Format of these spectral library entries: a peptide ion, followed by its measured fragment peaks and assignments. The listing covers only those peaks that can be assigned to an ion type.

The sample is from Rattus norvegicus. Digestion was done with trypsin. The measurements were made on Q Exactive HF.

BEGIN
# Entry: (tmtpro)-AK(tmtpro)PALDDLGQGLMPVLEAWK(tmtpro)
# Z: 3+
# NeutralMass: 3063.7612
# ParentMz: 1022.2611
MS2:
169.133 / 9 (int. PV-CO), 197.128 / 9 (int. PV)
305.214 / 6 (intact tag), 310.212 / 5 (int. PVL)
328.169 / 3 (int. MPV), 376.251 / 6 (b1)
439.255 / 6 (int. PVLE), 451.320 / 33 (y1)
510.292 / 6 (int. PVLEA), 637.399 / 41 (y2)
708.436 / 38 (y3), 780.559 / 4 (a2)
808.553 / 29 (b2), 819.467 / 5 (y4-H2O)
950.562 / 32 (y5), 951.040 / 3 (b13-H2O^2)
976.643 / 7 (b4), 1049.632 / 10 (y6)
1089.727 / 11 (b5), 1128.673 / 4 (y7-H2O)
1146.683 / 100 (y7), 1204.754 / 26 (b6)
1277.725 / 20 (y8), 1319.781 / 68 (b7)
1404.868 / 4 (a8), 1432.865 / 34 (b8)
1447.829 / 7 (y10), 1489.887 / 33 (b9)
1589.950 / 18 (a10), 1617.944 / 56 (b10)
1632.916 / 3 (y12), 1657.940 / 6 (b11-NH3)
1760.054 / 39 (a12), 1770.028 / 11 (b12-H2O)
1788.049 / 95 (b12), 2115.211 / 4 (b15)
END
Estimated confidence: 0.99

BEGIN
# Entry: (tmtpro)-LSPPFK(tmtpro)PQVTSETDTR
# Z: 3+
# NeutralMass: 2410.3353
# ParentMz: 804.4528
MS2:
120.081 / 4 (immonium F), 175.119 / 11 (y1)
226.118 / 4 (int. PQ), 276.167 / 100 (y2)
305.214 / 18 (intact tag), 390.303 / 11 (a1)
418.298 / 35 (b1), 477.336 / 4 (a2)
487.321 / 5 (b2-H2O), 492.241 / 7 (y4)
505.330 / 41 (b2), 708.316 / 5 (y6)
774.484 / 14 (int. PPFK(tmtpro)), 809.363 / 13 (y7)
846.504 / 6 (b5), 908.431 / 8 (y8)
1036.488 / 4 (y9), 1133.543 / 88 (y10)
1250.811 / 10 (a6), 1278.807 / 53 (b6)
1503.918 / 10 (b8), 1565.846 / 13 (y11)
1602.988 / 8 (b9), 1712.913 / 5 (y12)
1809.966 / 23 (y13), 1889.000 / 8 (y14-H2O)
1907.019 / 94 (y14), 1920.107 / 4 (b12)
1976.049 / 7 (y15-H2O), 1994.051 / 34 (y15)
2136.183 / 31 (b14)
END
Estimated confidence: 0.99

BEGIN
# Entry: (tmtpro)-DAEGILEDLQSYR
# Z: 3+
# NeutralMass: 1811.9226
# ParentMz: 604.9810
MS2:
136.076 / 7 (immonium Y), 158.092 / 3 (y1-NH3)
175.119 / 11 (y1), 305.215 / 5 (intact tag)
338.182 / 4 (y2), 358.161 / 6 (int. LED)
392.247 / 8 (a1), 420.242 / 10 (b1)
425.215 / 11 (y3), 491.279 / 15 (b2)
536.245 / 4 (y4-NH3), 553.273 / 15 (y4)
620.321 / 16 (b3), 666.357 / 10 (y5)
677.343 / 100 (b4), 762.432 / 6 (a5)
781.384 / 10 (y6), 790.427 / 16 (b5)
910.427 / 9 (y7)
END
Estimated confidence: 0.99

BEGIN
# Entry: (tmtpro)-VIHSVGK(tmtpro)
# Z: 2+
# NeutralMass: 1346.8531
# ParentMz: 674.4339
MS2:
110.071 / 16 (immonium H), 305.214 / 12 (intact tag)
376.288 / 11 (a1), 404.283 / 35 (b1)
416.254 / 2 (y5^2), 451.320 / 9 (y1)
508.341 / 20 (y2), 517.367 / 23 (b2)
607.410 / 12 (y3), 626.431 / 6 (a3)
654.426 / 15 (b3), 665.428 / 4 (p-H2O^2)
677.416 / 2 (y4-NH3), 694.442 / 27 (y4)
713.462 / 2 (a4), 723.447 / 3 (b4-H2O)
741.458 / 13 (b4), 812.531 / 4 (a5)
813.488 / 2 (y5-H2O), 822.517 / 4 (b5-H2O)
831.500 / 28 (y5), 840.526 / 9 (b5)
897.549 / 4 (b6), 944.585 / 19 (y6)
1347.859 / 100 (p)
END
Estimated confidence: 0.99

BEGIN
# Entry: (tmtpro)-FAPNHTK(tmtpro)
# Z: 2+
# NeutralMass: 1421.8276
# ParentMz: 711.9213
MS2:
110.071 / 4 (immonium H), 305.214 / 10 (intact tag)
349.161 / 2 (int. PNH), 424.287 / 11 (a1)
450.209 / 2 (int. PNHT), 450.764 / 2 (y5^2)
451.320 / 15 (y1), 452.282 / 36 (b1)
495.324 / 5 (a2), 523.319 / 37 (b2)
552.367 / 22 (y2), 671.415 / 3 (y3-H2O)
702.915 / 6 (p-H2O^2), 706.420 / 2 (a4)
734.415 / 12 (b4), 803.469 / 5 (y4)
843.479 / 8 (a5), 871.474 / 15 (b5)
882.511 / 5 (y5-H2O), 883.496 / 5 (y5-NH3)
900.521 / 50 (y5), 944.527 / 2 (a6)
953.548 / 2 (y6-H2O), 971.559 / 19 (y6)
972.514 / 6 (b6), 1422.834 / 100 (p)
END
Estimated confidence: 0.99